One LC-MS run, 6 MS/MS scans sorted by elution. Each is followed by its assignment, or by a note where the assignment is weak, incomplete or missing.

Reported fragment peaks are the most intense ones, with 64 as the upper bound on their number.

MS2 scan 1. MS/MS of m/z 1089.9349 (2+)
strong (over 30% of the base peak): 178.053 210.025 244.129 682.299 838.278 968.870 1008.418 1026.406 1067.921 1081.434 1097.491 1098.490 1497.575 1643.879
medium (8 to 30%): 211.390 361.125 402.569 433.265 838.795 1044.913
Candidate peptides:
- TTYC[Carbamidomethyl]RPSC[Carbamidomethyl]C[Carbamidomethyl]VSSC[Carbamidomethyl]C[Carbamidomethyl]RPQ (tentative)
Marked peaks: y2 (244.129), y12 (1497.575), b5 (682.299), b8 (1026.406), b8-18 (1008.418), precursor-17^2 (1081.434)

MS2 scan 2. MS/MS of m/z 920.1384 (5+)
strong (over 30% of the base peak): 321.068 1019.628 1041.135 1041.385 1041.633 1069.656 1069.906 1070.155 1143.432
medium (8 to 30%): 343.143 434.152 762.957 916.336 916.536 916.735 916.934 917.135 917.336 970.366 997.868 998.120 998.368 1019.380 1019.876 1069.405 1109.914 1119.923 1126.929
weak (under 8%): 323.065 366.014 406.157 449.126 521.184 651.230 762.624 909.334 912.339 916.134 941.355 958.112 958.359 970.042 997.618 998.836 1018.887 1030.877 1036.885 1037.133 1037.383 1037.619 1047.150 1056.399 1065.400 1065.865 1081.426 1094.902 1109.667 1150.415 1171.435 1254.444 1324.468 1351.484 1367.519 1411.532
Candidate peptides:
- C[Carbamidomethyl]C[Carbamidomethyl]ISSC[Carbamidomethyl]C[Carbamidomethyl]RPSC[Carbamidomethyl]C[Carbamidomethyl]VSSC[Carbamidomethyl]C[Carbamidomethyl]KPQC[Carbamidomethyl]C[Carbamidomethyl]QSMC[Carbamidomethyl]C[Carbamidomethyl]QPTC[Carbamidomethyl]C[Carbamidomethyl]RPR isolated at M+2 (fairly confident)
Modified residues: carbamidomethylation on C1, carbamidomethylation on C2, carbamidomethylation on C6, carbamidomethylation on C7, carbamidomethylation on C11, carbamidomethylation on C12, carbamidomethylation on C16, carbamidomethylation on C17, carbamidomethylation on C21, carbamidomethylation on C22, carbamidomethylation on C26, carbamidomethylation on C27, carbamidomethylation on C31 and carbamidomethylation on C32 | Matched intensity: 23% | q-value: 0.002 | Protein: Keratin-associated protein 4-11 (KRTAP4-11, Q9BYQ6)
Marked peaks: y15^2 (1030.877), y16^2 (1094.902), y17^2 (1143.432), y17^3 (762.624), y20^2 (1367.519), y24^3 (1056.399), b2 (321.068), b3 (434.152), b4 (521.184), a3 (406.157), precursor-18^5 (916.134), precursor-17^5 (916.336), y17^3 M+1 (762.957), precursor-17^5 M+1 (916.536), precursor-17^5 M+2 (916.735), precursor-17^5 M+3 (916.934)

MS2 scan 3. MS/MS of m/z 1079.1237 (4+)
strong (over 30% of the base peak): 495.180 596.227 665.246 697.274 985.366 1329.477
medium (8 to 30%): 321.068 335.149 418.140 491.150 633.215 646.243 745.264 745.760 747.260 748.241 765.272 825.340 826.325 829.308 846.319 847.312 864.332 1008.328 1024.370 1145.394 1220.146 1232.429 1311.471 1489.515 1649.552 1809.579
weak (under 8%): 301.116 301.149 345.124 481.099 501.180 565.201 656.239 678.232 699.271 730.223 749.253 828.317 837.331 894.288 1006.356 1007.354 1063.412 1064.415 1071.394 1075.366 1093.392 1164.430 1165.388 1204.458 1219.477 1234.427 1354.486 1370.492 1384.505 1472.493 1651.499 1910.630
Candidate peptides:
- VNSC[Carbamidomethyl]C[Carbamidomethyl]GSVC[Carbamidomethyl]SDQGC[Carbamidomethyl]GQDLC[Carbamidomethyl]QETC[Carbamidomethyl]C[Carbamidomethyl]C[Carbamidomethyl]PSC[Carbamidomethyl]C[Carbamidomethyl]QTTC[Carbamidomethyl]C[Carbamidomethyl]R isolated at M+2 (fairly confident)
Modified residues: carbamidomethylation on C4, carbamidomethylation on C5, carbamidomethylation on C9, carbamidomethylation on C14, carbamidomethylation on C19, carbamidomethylation on C23, carbamidomethylation on C24, carbamidomethylation on C25, carbamidomethylation on C28, carbamidomethylation on C29, carbamidomethylation on C33 and carbamidomethylation on C34 | Matched intensity: 81% | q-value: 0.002 | Protein: Keratin-associated protein 4-8 (KRTAP4-8, Q9BYQ9)
Marked peaks: y2 (335.149), y3 (495.180), y4 (596.227), y5 (697.274), y6 (825.340), y7 (985.366), y8 (1145.394), y9 (1232.429), y10 (1329.477), y10^2 (665.246), y11 (1489.515), y11^2 (745.264), y12 (1649.552), y13 (1809.579), y14 (1910.630), b3 (301.149), b6 (678.232), b7 (765.272), b8 (864.332), b9 (1024.370), b12 (1354.486), y10-18 (1311.471), y10-18^2 (656.239), y11-17 (1472.493), y16-18^2 (1075.366), b7-18 (747.260), b7-17 (748.241), b8-18 (846.319), b8-17 (847.312), b9-18 (1006.356), b9-17 (1007.354), b10-18 (1093.392), int(DQG) (301.116), int(C[Carbamidomethyl]C[Carbamidomethyl]) (321.068), int(C[Carbamidomethyl]PS) (345.124), int(C[Carbamidomethyl]QE) (418.140), int(C[Carbamidomethyl]C[Carbamidomethyl]C[Carbamidomethyl]) (481.099), int(PSC[Carbamidomethyl]C[Carbamidomethyl]Q) (633.215), y11^2 M+1 (745.760)

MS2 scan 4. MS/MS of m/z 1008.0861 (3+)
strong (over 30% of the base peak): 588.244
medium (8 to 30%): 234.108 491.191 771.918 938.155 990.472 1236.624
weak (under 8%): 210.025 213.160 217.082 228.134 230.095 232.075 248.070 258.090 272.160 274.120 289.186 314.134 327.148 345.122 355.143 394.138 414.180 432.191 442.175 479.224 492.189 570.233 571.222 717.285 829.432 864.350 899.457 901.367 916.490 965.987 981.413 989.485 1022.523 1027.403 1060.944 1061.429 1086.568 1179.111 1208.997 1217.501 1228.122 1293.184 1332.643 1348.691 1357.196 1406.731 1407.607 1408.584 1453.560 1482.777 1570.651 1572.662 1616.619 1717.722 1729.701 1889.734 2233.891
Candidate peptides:
- SLAC[Carbamidomethyl]LC[Carbamidomethyl]LYC[Carbamidomethyl]HEYFKDC[Carbamidomethyl]PSEPPC[Carbamidomethyl]SQ isolated at M+1 (fairly confident)
Modified residues: carbamidomethylation on C4, carbamidomethylation on C6, carbamidomethylation on C9, carbamidomethylation on C16 and carbamidomethylation on C22 | Matched intensity: 57% | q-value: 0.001 | Protein: Protein S100-A3 (S100A3, P33764)
Marked peaks: y2 (234.108), y3 (394.138), y4 (491.191), y5 (588.244), y6 (717.285), y8 (901.367), b3 (272.160), b4 (432.191), b12 (1570.651), b13 (1717.722), b16^2 (1060.944), b19^2 (1217.501), y2-17 (217.082), y5-18 (570.233), y5-17 (571.222), b4-18 (414.180), b19-17^2 (1208.997), int(C[Carbamidomethyl]P-28) (230.095), int(AC[Carbamidomethyl]) (232.075), int(C[Carbamidomethyl]S) (248.070), int(C[Carbamidomethyl]P) (258.090), int(C[Carbamidomethyl]L) (274.120), int(PSE) (314.134), int(C[Carbamidomethyl]PS) (345.122), int(PPC[Carbamidomethyl]) (355.143), int(PPC[Carbamidomethyl]S) (442.175)

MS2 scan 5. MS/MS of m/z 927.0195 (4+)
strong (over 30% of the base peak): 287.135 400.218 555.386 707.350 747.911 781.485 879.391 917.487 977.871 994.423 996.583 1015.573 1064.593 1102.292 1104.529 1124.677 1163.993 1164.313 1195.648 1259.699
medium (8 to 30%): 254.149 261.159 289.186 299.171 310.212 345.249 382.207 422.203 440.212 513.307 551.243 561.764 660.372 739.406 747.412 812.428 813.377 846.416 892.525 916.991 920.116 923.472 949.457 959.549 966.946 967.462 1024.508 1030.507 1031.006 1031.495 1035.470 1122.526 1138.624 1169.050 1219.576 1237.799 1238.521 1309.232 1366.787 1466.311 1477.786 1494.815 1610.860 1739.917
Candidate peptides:
- LTGQLFLGGSIVKGGPVQVLEDEELKSQPEPLVVK isolated at M+1 (confident)
Modified residues: none | Matched intensity: 52% | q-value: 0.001 | Protein: Methanethiol oxidase (SELENBP1, Q13228)
Marked peaks: y3 (345.249), y5 (555.386), y7 (781.485), y9 (996.583), y10 (1124.677), y12 (1366.787), y14 (1610.860), y15 (1739.917), y20^2 (1138.624), y22^2 (1195.648), y23^2 (1259.699), y24^2 (1309.232), y28^2 (1466.311), y28^3 (977.871), y29^3 (1015.573), y30^3 (1064.593), y31^3 (1102.292), y33^3 (1163.993), b4 (400.218), b5 (513.307), b6 (660.372), y8-17 (892.525), y13-18^2 (739.406), b3-18 (254.149), b4-18 (382.207), int(LF) (261.159), int(TGQ) (287.135), int(GQL) (299.171), int(PLV) (310.212)

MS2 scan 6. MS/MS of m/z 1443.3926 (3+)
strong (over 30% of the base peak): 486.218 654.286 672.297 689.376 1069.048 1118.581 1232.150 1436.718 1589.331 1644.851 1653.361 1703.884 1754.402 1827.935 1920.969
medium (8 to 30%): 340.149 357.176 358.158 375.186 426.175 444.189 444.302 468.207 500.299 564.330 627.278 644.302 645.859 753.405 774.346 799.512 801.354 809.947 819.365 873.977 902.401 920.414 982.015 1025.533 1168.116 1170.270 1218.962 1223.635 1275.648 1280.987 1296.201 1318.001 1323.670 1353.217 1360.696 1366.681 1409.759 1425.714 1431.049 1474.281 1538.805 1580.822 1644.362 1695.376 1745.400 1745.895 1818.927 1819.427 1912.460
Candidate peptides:
- EVEQWFTTQTEELNKQVVSSSEQLQSYQAEIIELRR isolated at M+2 (confident)
Modified residues: none | Matched intensity: 91% | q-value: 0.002 | Protein: Keratin, type I cuticular Ha1 (KRT31, Q15323)
Marked peaks: y3 (444.302), y6 (799.512), y8^2 (500.299), y9^2 (564.330), y10^2 (645.859), y11^2 (689.376), y12^2 (753.405), y13^2 (809.947), y14^2 (873.977), y16^2 (982.015), y17^2 (1025.533), y18^2 (1069.048), y19^2 (1118.581), y20^2 (1168.116), y21^2 (1232.150), y22^2 (1296.201), y23^2 (1353.217), y24^2 (1409.759), y25^2 (1474.281), y26^2 (1538.805), y27^2 (1589.331), y28^2 (1653.361), y29^2 (1703.884), y30^2 (1754.402), y31^2 (1827.935), y32^2 (1920.969), y33^3 (1323.670), y34^3 (1366.681), b3 (358.158), b4 (486.218), b5 (672.297), b6 (819.365), b7 (920.414), y21-17^2 (1223.635), y27-17^2 (1580.822), y28-18^2 (1644.362), y28-17^2 (1644.851), y29-17^2 (1695.376), y30-18^2 (1745.400), y30-17^2 (1745.895), y31-18^2 (1818.927), y31-17^2 (1819.427), y32-17^2 (1912.460), b3-18 (340.149), b4-18 (468.207), b5-18 (654.286), b6-18 (801.354), b7-18 (902.401), a5 (644.302), precursor-18^3 (1436.718), int(VEQ) (357.176), int(EQW-18) (426.175), int(EQW) (444.189)

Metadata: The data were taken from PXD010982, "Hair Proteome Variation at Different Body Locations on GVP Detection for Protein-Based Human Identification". Taxonomy: Homo sapiens. The protease used was trypsin. Spectra were recorded on Q Exactive using HCD fragmentation.